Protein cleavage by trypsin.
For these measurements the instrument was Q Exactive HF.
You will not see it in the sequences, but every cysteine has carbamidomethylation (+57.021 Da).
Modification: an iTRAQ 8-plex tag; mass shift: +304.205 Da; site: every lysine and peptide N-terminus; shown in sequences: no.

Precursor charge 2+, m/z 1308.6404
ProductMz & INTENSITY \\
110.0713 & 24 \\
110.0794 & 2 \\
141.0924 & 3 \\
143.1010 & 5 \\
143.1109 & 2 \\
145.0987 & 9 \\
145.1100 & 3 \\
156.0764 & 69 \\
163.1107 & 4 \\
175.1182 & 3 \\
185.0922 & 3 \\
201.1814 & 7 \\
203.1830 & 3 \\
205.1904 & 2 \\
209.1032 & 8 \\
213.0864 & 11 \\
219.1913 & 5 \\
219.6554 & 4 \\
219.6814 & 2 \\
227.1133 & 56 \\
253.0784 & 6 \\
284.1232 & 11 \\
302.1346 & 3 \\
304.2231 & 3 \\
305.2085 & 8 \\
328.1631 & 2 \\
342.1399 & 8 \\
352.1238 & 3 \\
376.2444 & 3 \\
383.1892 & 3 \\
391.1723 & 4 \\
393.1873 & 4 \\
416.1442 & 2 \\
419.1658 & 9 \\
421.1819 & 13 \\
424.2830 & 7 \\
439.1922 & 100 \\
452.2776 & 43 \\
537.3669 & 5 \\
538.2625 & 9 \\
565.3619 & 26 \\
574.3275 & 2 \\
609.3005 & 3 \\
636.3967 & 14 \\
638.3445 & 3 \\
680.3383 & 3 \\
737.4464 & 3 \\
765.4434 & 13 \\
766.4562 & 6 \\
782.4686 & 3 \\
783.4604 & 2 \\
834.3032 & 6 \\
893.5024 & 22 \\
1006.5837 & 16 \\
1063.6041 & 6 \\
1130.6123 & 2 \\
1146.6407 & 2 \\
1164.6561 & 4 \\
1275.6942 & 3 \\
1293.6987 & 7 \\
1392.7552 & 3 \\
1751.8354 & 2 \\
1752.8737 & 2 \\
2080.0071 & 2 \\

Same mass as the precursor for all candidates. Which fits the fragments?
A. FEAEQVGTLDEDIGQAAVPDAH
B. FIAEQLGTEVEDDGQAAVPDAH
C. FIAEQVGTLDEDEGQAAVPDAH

The answer is B. Matching b and y ions: 9 for A, 18 for B and 13 for C.

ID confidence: secure
Peak identities: 156.0764 (y1), 227.1133 (y2), 342.1399 (y3), 439.1922 (y4), 538.2625 (y5), 609.3005 (y6), 680.3383 (y7), 452.2776 (b1), 565.3619 (b2), 636.3967 (b3), 765.4434 (b4), 893.5024 (b5), 1006.5837 (b6), 1063.6041 (b7), 1164.6561 (b8), 1293.6987 (b9), 1392.7552 (b10), 1751.8354 (b13), 209.1032 (y2-H2O), 421.1819 (y4-H2O), 1146.6407 (b8-H2O), 1275.6942 (b9-H2O), 424.2830 (a1), 537.3669 (a2), 737.4464 (a4), 185.0922 (int PD-CO), 213.0864 (int PD), 284.1232 (int PDA), 328.1631 (int GQAA), 383.1892 (int AVPD), 110.0713 (imm(H))